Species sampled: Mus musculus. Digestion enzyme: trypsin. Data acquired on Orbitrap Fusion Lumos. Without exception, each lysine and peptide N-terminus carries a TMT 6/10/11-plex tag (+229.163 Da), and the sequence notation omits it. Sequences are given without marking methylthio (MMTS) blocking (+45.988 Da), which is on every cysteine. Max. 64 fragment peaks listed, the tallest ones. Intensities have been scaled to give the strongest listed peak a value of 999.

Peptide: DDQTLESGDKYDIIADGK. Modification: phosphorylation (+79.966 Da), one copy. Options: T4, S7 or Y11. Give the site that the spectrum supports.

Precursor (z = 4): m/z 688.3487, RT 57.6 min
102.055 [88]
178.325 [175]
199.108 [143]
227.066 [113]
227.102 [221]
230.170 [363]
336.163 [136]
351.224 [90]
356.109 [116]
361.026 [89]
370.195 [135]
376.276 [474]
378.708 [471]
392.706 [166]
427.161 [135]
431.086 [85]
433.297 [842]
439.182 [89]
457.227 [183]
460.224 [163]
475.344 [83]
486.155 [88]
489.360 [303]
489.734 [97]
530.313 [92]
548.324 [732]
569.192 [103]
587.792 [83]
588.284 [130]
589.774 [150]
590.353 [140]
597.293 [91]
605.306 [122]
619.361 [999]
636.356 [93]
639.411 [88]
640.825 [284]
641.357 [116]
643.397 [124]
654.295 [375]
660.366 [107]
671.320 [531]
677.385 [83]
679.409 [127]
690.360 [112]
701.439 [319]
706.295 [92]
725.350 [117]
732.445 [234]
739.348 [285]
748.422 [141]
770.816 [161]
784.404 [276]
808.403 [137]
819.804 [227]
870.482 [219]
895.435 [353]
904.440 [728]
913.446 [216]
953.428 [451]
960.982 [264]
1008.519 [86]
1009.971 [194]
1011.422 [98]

The modification is assigned to T4: DDQT[+79.9663]LESGDKYDIIADGK. Localization to T4 is in line with y12^2+ at 870.482 and b6 at 1011.422; localization to S7 is not. ion(s): y12^2+ at 870.482 and b6 at 1011.422 | fits: T4 | does not fit: Y11.

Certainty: 99%
Peak annotations: 376.276 = y1; 433.297 = y2; 548.324 = y3; 619.361 = y4; 732.445 = y5; 870.482 = y12^2+; 460.224 = b2; 588.284 = b3; 1011.422 = b6; 953.428 = b12^2+; 1009.971 = b13^2+; 530.313 = y3-18; 671.320 = b4-98; 784.404 = b5-98; 913.446 = b6-98; 904.440 = b12-98^2+; 960.982 = b13-98^2+; 636.356 = int DKY; 102.055 = immonium E; 230.170 = intact tag